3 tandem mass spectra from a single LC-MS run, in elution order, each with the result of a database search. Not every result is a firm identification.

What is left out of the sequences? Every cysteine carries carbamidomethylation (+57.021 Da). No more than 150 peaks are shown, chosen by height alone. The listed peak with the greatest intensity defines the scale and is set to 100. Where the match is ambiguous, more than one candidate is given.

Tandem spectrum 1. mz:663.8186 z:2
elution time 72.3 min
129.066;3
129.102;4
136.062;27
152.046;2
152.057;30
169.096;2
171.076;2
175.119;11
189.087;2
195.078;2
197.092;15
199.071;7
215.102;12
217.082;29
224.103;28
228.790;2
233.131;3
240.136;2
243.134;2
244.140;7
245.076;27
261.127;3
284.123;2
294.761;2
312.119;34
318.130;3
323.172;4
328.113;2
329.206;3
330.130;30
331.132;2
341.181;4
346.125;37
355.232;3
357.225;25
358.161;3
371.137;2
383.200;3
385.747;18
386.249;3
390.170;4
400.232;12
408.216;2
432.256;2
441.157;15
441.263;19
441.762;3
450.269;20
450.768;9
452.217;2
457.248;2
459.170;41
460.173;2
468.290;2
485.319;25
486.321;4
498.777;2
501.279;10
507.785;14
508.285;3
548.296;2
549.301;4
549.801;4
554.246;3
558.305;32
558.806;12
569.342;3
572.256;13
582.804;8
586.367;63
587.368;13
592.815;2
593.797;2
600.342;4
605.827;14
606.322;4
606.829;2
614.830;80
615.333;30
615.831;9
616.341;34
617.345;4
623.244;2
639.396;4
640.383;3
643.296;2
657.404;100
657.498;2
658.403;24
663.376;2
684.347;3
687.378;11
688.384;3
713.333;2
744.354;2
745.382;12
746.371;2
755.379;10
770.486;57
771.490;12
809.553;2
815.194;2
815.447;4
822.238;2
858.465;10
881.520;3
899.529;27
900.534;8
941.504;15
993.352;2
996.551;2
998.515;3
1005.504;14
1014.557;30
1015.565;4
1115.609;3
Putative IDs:
- (+42.01)-ATDELATKLS(+79.97)R (confidence 99%)
Formula: C52H92N15O23P; Protein: EF-hand domain-containing protein D2 (EFHD2, Q96C19); Protein's organism: Homo sapiens
Fragment ions:
- 175.12: y_1
- 189.09: TD-CO internal
- 197.09: b_2-H2O
- 199.07: TD-H2O internal
- 215.10: b_2
- 217.08: TD internal
- 243.13: EL internal
- 244.14: y_2-H3PO4
- 245.08: DE internal
- 312.12: b_3-H2O
- 328.11: TDE-H2O internal
- 329.21: y_6-H3PO4(2+)
- 330.13: b_3
- 331.13: b_3 13C
- 346.13: TDE internal
- 357.23: y_3-H3PO4
- 358.16: DEL internal
- 385.75: y_7-H3PO4(2+)
- 386.25: y_7-H3PO4(2+) 13C
- 441.16: b_4-H2O
- 450.27: y_8-H3PO4(2+)
- 450.77: y_8-H3PO4(2+) 13C
- 459.17: b_4
- 460.17: b_4 13C
- 485.32: y_4-H3PO4
- 486.32: y_4-H3PO4 13C
- 507.79: y_9-H3PO4(2+)
- 508.29: y_9-H3PO4(2+) 13C
- 554.25: b_5-H2O
- 558.31: y_10-H3PO4(2+)
- 558.81: y_10-H3PO4(2+) 13C
- 572.26: b_5
- 586.37: y_5-H3PO4
- 587.37: y_5-H3PO4 13C
- 614.83: p-H3PO4(2+)
- 615.33: p-H3PO4(2+) 13C
- 615.83: p-H3PO4(2+) 13C2
- 643.30: b_6
- 657.40: y_6-H3PO4
- 658.40: y_6-H3PO4 13C
- 684.35: y_5
- 744.35: b_7
- 755.38: y_6
- 770.49: y_7-H3PO4
- 771.49: y_7-H3PO4 13C
- 899.53: y_8-H3PO4
- 900.53: y_8-H3PO4 13C
- 1014.56: y_9-H3PO4
- 1015.57: y_9-H3PO4 13C
- 1115.61: y_10-H3PO4

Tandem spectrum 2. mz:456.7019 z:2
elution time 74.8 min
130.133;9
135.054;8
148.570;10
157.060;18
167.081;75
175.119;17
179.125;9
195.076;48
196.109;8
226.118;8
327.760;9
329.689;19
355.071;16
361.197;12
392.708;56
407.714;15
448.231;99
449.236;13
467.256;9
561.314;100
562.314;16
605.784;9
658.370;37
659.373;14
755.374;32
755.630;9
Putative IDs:
- SS(+79.97)PLSWR (confidence 75%)
- S(+79.97)SPLSWR (confidence 25%)
Same sequence; the site is what is uncertain.
Protein: Neuron navigator 1 (NAV1, Q8NEY1); Protein's organism: Homo sapiens
Fragment ions for the leading candidate:
- 157.06: b_2-H3PO4
- 175.12: y_1
- 329.69: y_5(2+)
- 361.20: y_2
- 407.71: p-H3PO4(2+)
- 448.23: y_3
- 449.24: y_3 13C
- 561.31: y_4
- 562.31: y_4 13C
- 658.37: y_5
- 659.37: y_5 13C

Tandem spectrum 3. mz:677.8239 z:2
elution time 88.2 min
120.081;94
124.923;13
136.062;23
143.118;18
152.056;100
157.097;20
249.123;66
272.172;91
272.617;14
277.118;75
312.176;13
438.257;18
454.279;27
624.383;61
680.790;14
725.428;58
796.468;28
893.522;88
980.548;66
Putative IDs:
- FESPATGILS(+79.97)PR (confidence 95%)
Formula: C57H92N15O21P; Protein: E3 SUMO-protein ligase RanBP2 (RANBP2, P49792); Protein's organism: Homo sapiens
Fragment ions:
- 120.08: imm F
- 249.12: a_2
- 272.17: y_2
- 277.12: b_2
- 454.28: y_4-H3PO4
- 624.38: y_6-H3PO4
- 725.43: y_7-H3PO4
- 796.47: y_8-H3PO4
- 893.52: y_9-H3PO4
- 980.55: y_10-H3PO4

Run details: The sample comes from Homo sapiens. Recorded for this sample: strain: Nalm-6; material: leukaemia cells isolated from co-culture; health: acute lymphoblastic leukaemia; medium: RPMI 1640 with 10% FBS; extract: phosphopeptides (TiO2 enrichment). Digest: trypsin. Instrument used: Q Exactive. Fragmentation used: HCD.